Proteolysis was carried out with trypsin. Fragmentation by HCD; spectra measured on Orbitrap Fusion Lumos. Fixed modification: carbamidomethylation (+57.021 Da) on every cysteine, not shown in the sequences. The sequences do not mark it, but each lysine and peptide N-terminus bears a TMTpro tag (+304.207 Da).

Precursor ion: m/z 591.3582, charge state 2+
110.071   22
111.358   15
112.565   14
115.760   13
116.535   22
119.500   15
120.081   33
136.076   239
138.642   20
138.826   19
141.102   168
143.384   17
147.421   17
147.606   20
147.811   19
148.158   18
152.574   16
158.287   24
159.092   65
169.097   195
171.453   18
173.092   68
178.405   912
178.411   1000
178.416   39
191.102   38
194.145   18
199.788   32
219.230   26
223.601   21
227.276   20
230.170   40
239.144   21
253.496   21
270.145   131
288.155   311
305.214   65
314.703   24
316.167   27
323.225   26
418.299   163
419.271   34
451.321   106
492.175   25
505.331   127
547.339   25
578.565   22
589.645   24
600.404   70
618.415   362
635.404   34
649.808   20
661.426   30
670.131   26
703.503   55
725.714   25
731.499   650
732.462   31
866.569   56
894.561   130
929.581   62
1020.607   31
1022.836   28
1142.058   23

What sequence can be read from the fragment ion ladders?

The precursor at m/z 591.3582, charge 2+, has a neutral mass of 1180.702 Da.

Here is the b series, read from the N-terminus and starting from a proton (1.007):
b1 418.299: +417.292 = L/I with the terminal +304.21
b2 505.331: +87.032 = S
b3 618.415: +113.084 = L/I
b4 731.499: +113.084 = L/I
b5 894.561: +163.062 = Y
Gap from the last b ion to MH+ - H2O: 269.14 = a gap (residues unknown)

The steps fix LSLLY<269.14>, where a mass stands for residues that they leave open. Mass does not tell L from I, so L stands for either.

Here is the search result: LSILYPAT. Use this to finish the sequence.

Gap 269.14 -> PAT (269.138)
Total: 1180.703 Da calculated, 1180.702 Da from the precursor.

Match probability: 99%
Interpreted peaks: y2 (191.102); y3 (288.155); b1 (418.299); b2 (505.331); b3 (618.415); b4 (731.499); b5 (894.561); y2-H2O (173.092); y3-H2O (270.145); b3-H2O (600.404); a4 (703.503); a5 (866.569); immonium Y (136.076); cleaved tag (305.214)